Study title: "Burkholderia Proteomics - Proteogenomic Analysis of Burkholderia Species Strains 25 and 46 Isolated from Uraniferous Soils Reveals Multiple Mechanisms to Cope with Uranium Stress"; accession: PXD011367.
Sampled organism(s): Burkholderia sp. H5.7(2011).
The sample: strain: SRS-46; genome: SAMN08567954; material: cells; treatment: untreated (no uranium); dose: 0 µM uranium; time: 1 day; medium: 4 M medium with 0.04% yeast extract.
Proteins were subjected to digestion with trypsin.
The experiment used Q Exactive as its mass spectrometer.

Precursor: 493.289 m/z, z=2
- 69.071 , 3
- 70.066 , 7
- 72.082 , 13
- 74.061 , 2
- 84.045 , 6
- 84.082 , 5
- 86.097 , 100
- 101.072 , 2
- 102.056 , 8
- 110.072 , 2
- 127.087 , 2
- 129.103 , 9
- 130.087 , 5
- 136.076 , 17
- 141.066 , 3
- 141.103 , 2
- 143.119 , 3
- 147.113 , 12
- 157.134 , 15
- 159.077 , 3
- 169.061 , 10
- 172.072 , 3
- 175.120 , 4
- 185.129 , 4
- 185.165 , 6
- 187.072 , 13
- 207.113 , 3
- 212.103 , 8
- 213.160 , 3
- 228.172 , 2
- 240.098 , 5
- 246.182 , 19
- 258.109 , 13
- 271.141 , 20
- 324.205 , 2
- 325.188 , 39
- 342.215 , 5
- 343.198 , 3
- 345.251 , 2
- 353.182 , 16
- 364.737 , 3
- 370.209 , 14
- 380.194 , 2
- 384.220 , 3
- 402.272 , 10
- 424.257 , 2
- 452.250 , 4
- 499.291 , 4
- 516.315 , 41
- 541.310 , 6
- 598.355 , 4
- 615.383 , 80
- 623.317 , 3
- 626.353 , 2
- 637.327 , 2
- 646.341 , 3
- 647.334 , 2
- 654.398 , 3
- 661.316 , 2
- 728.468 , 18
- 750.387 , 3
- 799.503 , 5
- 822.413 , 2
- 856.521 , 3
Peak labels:
* 72.082 = Imm-V
* 84.045 = Imm-E-H2O
* 84.082 = Imm-K-NH3
* 86.097 = Imm-L/I
* 102.056 = a1
* 129.103 = y1-H2O
* 130.087 = y1-NH3
* 147.113 = y1
* 157.134 = internal AI-CO
* 159.077 = a2
* 169.061 = b2-H2O
* 172.072 = internal NG
* 185.129 = internal AI
* 185.165 = internal IV-CO
* 187.072 = b2
* 213.160 = internal IV
* 228.172 = y2-H2O
* 240.098 = b3-H2O
* 246.182 = y2
* 258.109 = b3
* 271.141 = internal VNG
* 345.251 = y3
* 353.182 = b4-H2O
* 364.737 = y7++
* 370.209 = internal VNGV
* 402.272 = y4
* 452.250 = b5-H2O
* 499.291 = y5-NH3
* 516.315 = y5
* 598.355 = y6-NH3
* 615.383 = y6
* 623.317 = b7-H2O
* 728.468 = y7
* 799.503 = y8
* 856.521 = y9
Hits:
  EGAIVNGVVK: 0.99
Formula: C43H76N12O14
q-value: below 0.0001
Measured neutral mass: 984.563 Da
Order not shown by the fragments: none